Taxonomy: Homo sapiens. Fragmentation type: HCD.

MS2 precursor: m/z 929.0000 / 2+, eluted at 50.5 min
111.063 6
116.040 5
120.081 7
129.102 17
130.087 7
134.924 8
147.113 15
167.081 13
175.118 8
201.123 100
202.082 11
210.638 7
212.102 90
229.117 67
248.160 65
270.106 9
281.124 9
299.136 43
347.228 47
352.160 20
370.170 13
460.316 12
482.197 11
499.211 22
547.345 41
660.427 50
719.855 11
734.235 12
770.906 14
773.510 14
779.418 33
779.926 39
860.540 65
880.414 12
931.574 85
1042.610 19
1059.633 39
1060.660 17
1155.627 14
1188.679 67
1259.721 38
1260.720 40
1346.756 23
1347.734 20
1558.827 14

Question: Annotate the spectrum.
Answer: y1 +K at 147.113 | y2 +T at 248.160 | y3 +V at 347.228 | y4 +L at 460.316 | y5 +S at 547.345 | y6 +L at 660.427 | y7 +I at 773.510 | y8 +S at 860.540 | y9 +A at 931.574 | y10 +Q at 1059.633 | y11 +E at 1188.679 | y12 +A at 1259.721 | y13 +S at 1346.756 | y15++ +PN at 779.418 | b2 +DL at 229.117 | y1-H2O at 129.102 | y1-NH3 at 130.087 | y10-NH3 at 1042.610 | y15-NH3++ at 770.906 | a2 at 201.123 | int(NS) at 202.082 | int(PN) at 212.102 | int(PNS-H2O) at 281.124 | int(PNS) at 299.136 | int(APNS) at 370.170 | int(PNSAE) at 499.211 | y15++ isotope at 779.926 | y12 isotope at 1260.720

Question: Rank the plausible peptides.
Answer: {"DLAPNSAEQASILSLVTK": "99%"}

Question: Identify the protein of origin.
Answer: Interleukin enhancer-binding factor 2 (ILF2, Q12905), residues 63 to 80.

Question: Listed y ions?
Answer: y1, y2, y3, y4, y5, y6, y7, y8, y9, y10, y11, y12, y13 and y15.